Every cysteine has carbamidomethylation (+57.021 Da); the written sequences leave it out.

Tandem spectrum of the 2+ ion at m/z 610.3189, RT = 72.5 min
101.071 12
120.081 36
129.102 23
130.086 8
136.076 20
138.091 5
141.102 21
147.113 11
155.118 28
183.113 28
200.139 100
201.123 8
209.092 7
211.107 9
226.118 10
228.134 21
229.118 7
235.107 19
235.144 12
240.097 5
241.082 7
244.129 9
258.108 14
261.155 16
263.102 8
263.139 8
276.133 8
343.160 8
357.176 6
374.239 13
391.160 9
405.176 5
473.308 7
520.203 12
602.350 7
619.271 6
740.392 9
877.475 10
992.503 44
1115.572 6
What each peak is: 147.113 (y1+ +K) | 261.155 (y2+ +N) | 374.239 (y3+ +L) | 473.308 (y4+ +V) | 602.350 (y5+ +E) | 877.475 (y7+ +FQ) | 992.503 (y8+ +D) | 228.134 (b2+ +NI) | 343.160 (b3+ +D) | 129.102 (y1-H2O+) | 130.086 (y1-NH3+) | 244.129 (y2-NH3+) | 211.107 (b2-NH3+) | 200.139 (a2+) | 201.123 (internal ID-CO) | 229.118 (internal ID) | 235.107 (internal DF-CO) | 240.097 (internal QE-H2O) | 258.108 (internal QE) | 263.102 (internal DF) | 276.133 (internal FQ) | 357.176 (internal QEV) | 391.160 (internal DFQ) | 405.176 (internal FQE) | 520.203 (internal DFQE) | 101.071 (Q immonium) | 120.081 (F immonium)
Candidate peptides:
- NIDFQEVLNK: 0.99
Calculated mass: 1218.6245 Da; Error: -1.0 ppm; Explained intensity: 72%; Backbone bonds with an ion: 7 of 9; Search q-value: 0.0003; Observed mass: 1218.623 Da

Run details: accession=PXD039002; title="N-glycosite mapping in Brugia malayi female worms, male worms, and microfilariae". Material from Brugia malayi was analysed. Peptides were generated by digestion with trypsin. Acquisition: HCD on Q Exactive.